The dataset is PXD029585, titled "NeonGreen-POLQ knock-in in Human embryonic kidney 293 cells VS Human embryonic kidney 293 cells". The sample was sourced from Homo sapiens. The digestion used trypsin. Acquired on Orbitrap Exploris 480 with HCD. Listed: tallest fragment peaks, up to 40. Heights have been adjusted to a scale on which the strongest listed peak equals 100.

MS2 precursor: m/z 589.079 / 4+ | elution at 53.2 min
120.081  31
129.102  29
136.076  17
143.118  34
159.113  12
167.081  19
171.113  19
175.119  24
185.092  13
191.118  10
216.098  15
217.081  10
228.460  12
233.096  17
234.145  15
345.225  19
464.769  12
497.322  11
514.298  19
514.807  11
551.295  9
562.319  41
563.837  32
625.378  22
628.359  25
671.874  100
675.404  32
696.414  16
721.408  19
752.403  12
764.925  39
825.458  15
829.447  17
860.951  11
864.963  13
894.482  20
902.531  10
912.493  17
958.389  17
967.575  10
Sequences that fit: {"VRQLQAESVSEVVVNRVDVAR": "very strong, 99%"}
Modified residues: none; Formula: C99H173N33O33; Explained intensity: 60%; Backbone bonds with an ion: 11 of 20; Species: Homo sapiens; Measured neutral mass: 2352.287 Da; Residues the ladder does not order: V1-L4, V14-D18, V19-A20
Fragment ions: 120.081 b(2)-NH3^2; 143.118 internal-VA-CO; 171.113 internal-VA; 175.119 y(1); 217.081 internal-ES; 345.225 y(3); 464.769 y(8)^2; 497.322 b(4); 563.837 y(10)^2; 625.378 b(5); 628.359 y(11)^2; 671.874 y(12)^2; 696.414 b(6); 721.408 y(13)^2; 764.925 y(14)^2; 825.458 b(7); 829.447 y(15)^2; 864.963 y(16)^2; 894.482 b(8)-H2O; 912.493 b(8)